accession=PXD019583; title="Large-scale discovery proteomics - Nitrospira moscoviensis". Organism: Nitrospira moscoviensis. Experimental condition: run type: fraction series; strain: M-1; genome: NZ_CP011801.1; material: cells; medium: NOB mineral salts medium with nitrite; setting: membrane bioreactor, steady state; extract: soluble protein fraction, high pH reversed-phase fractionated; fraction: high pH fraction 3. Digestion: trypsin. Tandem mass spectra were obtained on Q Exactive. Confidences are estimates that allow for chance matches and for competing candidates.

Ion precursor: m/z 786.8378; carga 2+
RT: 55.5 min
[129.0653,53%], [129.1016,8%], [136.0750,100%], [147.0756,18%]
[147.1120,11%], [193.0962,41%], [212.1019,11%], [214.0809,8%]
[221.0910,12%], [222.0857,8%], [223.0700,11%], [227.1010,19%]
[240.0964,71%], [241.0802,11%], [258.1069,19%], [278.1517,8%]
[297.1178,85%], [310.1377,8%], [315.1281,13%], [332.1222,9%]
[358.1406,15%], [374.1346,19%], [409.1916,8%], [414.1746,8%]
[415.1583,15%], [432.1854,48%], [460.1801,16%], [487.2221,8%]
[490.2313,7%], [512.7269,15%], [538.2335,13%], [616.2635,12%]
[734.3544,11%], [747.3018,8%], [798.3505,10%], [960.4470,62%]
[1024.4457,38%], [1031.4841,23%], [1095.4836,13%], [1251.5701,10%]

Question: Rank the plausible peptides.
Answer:
1. EQGYAPEM[Oxidation]IEMMK - almost certain, 99%

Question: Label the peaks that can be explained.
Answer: y1 (147.1120); y2 (278.1517); y3 (409.1916); y4 (538.2335); y6 (798.3505); y8 (1024.4457); y8(2+) (512.7269); y9 (1095.4836); b2 (258.1069); b3 (315.1281); y1-H2O (129.1016); y6-CH4SO (734.3544); y8-CH4SO (960.4470); y9-CH4SO (1031.4841); y11-CH4SO (1251.5701); b2-H2O (240.0964); b2-NH3 (241.0802); b3-H2O (297.1178); b4-H2O (460.1801); int(GY-CO) (193.0962); int(GY) (221.0910); int(PE) (227.1010); int(PEM[Oxidation]) (374.1346); int(PEM[Oxidation]I) (487.2221); int(PEM[Oxidation]IE) (616.2635); int(PEM[Oxidation]IEM) (747.3018); imm(Y) (136.0750)